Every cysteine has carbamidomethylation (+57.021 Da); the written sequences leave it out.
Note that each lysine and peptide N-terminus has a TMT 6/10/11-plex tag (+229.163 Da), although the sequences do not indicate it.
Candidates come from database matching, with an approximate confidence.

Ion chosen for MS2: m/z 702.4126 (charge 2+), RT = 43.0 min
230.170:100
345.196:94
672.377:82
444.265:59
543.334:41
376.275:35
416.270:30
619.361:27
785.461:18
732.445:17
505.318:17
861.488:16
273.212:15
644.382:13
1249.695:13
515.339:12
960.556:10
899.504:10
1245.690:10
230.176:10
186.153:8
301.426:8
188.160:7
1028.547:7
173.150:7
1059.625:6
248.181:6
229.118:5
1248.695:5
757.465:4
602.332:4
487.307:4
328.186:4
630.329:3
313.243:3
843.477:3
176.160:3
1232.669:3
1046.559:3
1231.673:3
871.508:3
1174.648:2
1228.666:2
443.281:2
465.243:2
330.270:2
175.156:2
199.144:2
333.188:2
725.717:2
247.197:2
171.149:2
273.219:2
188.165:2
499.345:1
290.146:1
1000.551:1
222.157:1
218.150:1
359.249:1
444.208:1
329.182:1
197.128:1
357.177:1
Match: DVVEINEK
Probability correct: 0.99
Chemical formula: C56[13C]8H108N12[15N]2O20
Calculated mass: 1402.8073 Da
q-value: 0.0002
Protein: Ubiquitin carboxyl-terminal hydrolase CYLD (Cyld, Q80TQ2)
Neutral mass: 1402.811 Da
Order not shown by the fragments: none
Explained peaks: cleaved tag at 230.170, b1 at 345.196, b4 at 672.377, b2 at 444.265, b3 at 543.334, y1 at 376.275, a2 at 416.270, y3 at 619.361, b5 at 785.461, y4 at 732.445, y2 at 505.318, y5 at 861.488, a4 at 644.382, a3 at 515.339, y6 at 960.556, b6 at 899.504, b7 at 1028.547, y7 at 1059.625, VE internal at 229.118, a5 at 757.465, y3-NH3 at 602.332, y2-H2O at 487.307, VVE internal at 328.186, y5-H2O at 843.477, a6 at 871.508, VV internal at 199.144, VV-CO internal at 171.149, a7 at 1000.551, y1-NH3 at 359.249, EIN internal at 357.177

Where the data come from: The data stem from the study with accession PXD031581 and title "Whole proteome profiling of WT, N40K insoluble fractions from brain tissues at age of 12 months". In terms of species, the sample is from Mus musculus. The sample: run type: fraction series; material: hippocampus; time: 12 months of age; extract: RIPA-insoluble fraction (8 M urea, 2% SDS); tmt mix: wild type and N40K transgenic; fraction: 28. Proteins were subjected to digestion with trypsin. Fragmentation was carried out by HCD, with Q Exactive HF as the instrument.